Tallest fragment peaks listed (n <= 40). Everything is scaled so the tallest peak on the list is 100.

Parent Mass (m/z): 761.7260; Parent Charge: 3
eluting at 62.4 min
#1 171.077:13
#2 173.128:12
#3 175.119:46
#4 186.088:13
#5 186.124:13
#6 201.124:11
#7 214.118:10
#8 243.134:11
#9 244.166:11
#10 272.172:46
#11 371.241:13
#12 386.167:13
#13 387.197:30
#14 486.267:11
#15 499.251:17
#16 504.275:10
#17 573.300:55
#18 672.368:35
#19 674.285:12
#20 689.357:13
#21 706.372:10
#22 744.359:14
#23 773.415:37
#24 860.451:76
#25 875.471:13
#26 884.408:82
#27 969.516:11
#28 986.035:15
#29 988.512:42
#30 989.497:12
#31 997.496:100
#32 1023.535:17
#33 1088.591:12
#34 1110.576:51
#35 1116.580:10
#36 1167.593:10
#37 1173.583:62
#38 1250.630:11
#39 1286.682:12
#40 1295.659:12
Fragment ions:
m/z 175.12: y1 +R
m/z 272.17: y2 +P
m/z 371.24: y3 +V
m/z 186.12: y3^2+
m/z 486.27: y4 +D
m/z 573.30: y5 +S
m/z 672.37: y6 +V
m/z 773.42: y7 +T
m/z 860.45: y8 +S
m/z 988.51: y9 +Q
m/z 1173.58: y11 +GQ
m/z 1286.68: y12 +I
m/z 386.17: b7^2+
m/z 884.41: b8 +L
m/z 997.50: b9 +L
m/z 499.25: b9^2+
m/z 1110.58: b10 +I
m/z 1167.59: b11 +G
m/z 1295.66: b12 +Q
m/z 173.13: internal TV-28
m/z 186.09: internal GQ
m/z 201.12: internal TV
Putative IDs:
* N(+0.98)GREESPLLIGQQSTVSDVPR, probability 0.99
Mods: deamidation on N1
Theoretical neutral mass: 2282.1503 Da
Matched intensity: 77%
Bonds covered: 14 of 20
Protein: Fibronectin (FN1, P02751)
Protein positions: 1523-1543
Taxon: Homo sapiens
Measured neutral mass: 2282.156 Da
Residues whose order the peaks leave open: N1-P7

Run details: Derived from Homo sapiens. Experimental condition: material: lung tissue; clinical group: adjacent non-malignant lung tissue; method: nanoLC-MS/MS, Q Exactive Plus, data-dependent, label-free. Note that fragmentation was by HCD.